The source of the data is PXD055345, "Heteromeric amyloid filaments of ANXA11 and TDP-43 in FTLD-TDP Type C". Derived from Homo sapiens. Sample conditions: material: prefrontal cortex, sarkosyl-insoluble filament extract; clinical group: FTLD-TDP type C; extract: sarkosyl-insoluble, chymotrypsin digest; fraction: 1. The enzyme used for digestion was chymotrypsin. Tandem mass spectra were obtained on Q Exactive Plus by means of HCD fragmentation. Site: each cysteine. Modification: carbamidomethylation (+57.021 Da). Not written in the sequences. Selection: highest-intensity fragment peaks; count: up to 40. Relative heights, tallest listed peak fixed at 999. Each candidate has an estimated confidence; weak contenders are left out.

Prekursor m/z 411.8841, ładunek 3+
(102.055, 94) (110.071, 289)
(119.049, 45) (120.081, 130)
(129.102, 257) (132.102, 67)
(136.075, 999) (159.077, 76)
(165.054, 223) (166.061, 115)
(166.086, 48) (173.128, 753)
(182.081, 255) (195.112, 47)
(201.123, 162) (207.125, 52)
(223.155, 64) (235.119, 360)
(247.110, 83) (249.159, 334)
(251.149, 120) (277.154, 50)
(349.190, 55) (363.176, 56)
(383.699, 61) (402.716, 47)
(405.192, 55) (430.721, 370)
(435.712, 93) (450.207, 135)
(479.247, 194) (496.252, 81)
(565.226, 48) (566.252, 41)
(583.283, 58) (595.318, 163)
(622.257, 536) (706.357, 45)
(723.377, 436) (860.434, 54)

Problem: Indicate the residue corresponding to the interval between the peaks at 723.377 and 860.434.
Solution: The match is histidine (H): gap 137.057, residue mass 137.059.

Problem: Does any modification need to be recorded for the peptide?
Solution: None.

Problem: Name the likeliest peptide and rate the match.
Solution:
1. LYPHQVSARY	99%

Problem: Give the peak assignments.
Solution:
imm. Y 136.075
y6 723.377
y7++ 430.721
internal-PH 235.119
a2 249.159
imm. H 110.071
y1 182.081
y8++ 479.247
y5 595.318
y4 496.252
internal-SA 159.077
internal-PHQ 363.176
y7 860.434
internal-PH-CO 207.125
b2 277.154
y6-NH3 706.357

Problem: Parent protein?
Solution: WD repeat-containing protein 7 (WDR7, Q9Y4E6), residues 471 to 480.